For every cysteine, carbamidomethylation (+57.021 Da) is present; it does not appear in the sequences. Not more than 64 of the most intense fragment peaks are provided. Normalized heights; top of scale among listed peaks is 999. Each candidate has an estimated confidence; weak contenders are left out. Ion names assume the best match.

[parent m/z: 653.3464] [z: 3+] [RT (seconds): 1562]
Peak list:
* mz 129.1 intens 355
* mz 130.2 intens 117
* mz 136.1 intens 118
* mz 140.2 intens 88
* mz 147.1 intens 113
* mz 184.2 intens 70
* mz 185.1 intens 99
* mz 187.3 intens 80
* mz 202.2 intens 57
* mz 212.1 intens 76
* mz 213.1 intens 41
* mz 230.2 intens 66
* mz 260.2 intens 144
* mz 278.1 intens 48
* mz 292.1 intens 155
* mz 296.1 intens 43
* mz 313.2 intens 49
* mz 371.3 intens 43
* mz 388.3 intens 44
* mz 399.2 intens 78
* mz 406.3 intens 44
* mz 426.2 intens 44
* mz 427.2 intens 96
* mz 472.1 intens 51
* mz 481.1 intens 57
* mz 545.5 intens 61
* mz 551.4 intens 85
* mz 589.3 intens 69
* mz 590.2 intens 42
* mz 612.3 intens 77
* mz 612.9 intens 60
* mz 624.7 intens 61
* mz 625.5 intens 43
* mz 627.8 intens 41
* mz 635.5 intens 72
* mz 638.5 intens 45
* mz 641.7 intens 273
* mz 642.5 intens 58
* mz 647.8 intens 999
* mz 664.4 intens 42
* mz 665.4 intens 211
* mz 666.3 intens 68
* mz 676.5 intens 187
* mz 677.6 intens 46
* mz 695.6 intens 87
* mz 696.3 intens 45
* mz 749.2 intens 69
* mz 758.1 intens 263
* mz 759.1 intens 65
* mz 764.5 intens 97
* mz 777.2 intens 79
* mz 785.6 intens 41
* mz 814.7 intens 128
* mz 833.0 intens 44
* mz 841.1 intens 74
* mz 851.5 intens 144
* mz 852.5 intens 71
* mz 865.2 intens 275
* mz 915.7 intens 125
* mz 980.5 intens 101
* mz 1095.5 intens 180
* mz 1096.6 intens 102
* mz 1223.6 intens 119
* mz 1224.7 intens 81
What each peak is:
mz,ion
147.1,y(1) +K
260.2,y(2) +L
388.3,y(3) +Q
551.4,y(4) +Y
665.4,y(5) +N
764.5,y(6) +V
851.5,y(7) +S
980.5,y(8) +E
1095.5,y(9) +D
1223.6,y(10) +K
612.3,y(10)++
676.5,y(11)++ +K
758.1,y(12)++ +Y
814.7,y(13)++ +I
865.2,y(14)++ +T
915.7,y(15)++ +T
230.2,b(2) +QT
129.1,y(1)-H2O
371.3,y(3)-NH3
212.1,b(2)-H2O
313.2,b(3)-H2O
427.2,b(4)-NH3
695.6,b(12)-H2O++
202.2,a(2)
136.1,imm(Y)
666.3,y(5) M+1
852.5,y(7) M+1
1096.6,y(9) M+1
1224.7,y(10) M+1
Putative peptide: QTTIYKKDESVNYQLK
Confidence: 99%
Theoretical neutral mass: 1957.0157 Da
Precursor error: +0.9 ppm
Taxon: Arabidopsis thaliana
Observed mass: 1957.017 Da
Order not fixed by the main ion series: none

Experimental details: The sample is from Arabidopsis thaliana. Cleaved with trypsin. Spectra were acquired on Orbitrap Fusion. Low-resolution MS/MS; allow 0.5 m/z on fragment masses.